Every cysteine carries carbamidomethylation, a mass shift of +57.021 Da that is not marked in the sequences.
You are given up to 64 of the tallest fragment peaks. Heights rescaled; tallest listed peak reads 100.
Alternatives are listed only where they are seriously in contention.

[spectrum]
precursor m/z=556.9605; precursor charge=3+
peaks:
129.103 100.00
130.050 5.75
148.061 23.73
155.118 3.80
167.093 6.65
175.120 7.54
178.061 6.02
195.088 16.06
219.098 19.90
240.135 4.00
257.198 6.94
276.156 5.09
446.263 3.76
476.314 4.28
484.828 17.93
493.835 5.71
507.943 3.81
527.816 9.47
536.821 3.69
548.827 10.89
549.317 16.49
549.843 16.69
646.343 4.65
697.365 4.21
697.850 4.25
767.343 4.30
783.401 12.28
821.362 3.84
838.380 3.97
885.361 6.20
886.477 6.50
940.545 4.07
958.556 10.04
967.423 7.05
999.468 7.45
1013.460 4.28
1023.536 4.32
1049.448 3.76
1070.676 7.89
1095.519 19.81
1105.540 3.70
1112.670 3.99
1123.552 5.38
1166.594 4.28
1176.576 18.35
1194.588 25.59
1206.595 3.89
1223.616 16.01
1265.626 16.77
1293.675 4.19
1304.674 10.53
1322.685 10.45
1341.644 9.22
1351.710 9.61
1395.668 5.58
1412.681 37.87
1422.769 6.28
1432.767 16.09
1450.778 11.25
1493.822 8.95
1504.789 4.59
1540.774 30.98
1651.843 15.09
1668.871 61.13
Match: KKAGSGKNDHAEKVAE (99%)
Modified residues: none; Chemical formula: C69H117N23O25; Calculated mass: 1667.8591 Da; Error: +0.3 ppm; Explained intensity: 51%; Bonds covered: 9 of 15; From protein: Ran-specific GTPase-activating protein (RANBP1, P43487); Taxon: Homo sapiens; Precursor neutral mass: 1667.860 Da; Order taken from the database: G4-D9, A11-E12
Peak assignments: b2^2 at 129.103; parent at 1668.871; y14 at 1412.681; y15 at 1540.774; y1 at 148.061; y2 at 219.098; b14-H2O at 1432.767; b12 at 1223.616; y7 at 783.401; b14 at 1450.778; b13 at 1351.710; y13 at 1341.644; b2 at 257.198; b9 at 886.477; y1-H2O at 130.050; y6 at 646.343; b15-NH3 at 1504.789; b10 at 1023.536; b12-NH3 at 1206.595; y4 at 446.263

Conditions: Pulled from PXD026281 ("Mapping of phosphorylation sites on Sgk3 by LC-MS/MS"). Sample source (organism): Homo sapiens. Recorded for this sample: strain: HEK 293T cells (expression host); material: purified recombinant Sgk3 protein; extract: GluC digest. The peptides come from proteins digested with Glu-C. What were the spectra measured on? Q Exactive. Fragments with a clear isotope pattern were recalculated as singly charged ions.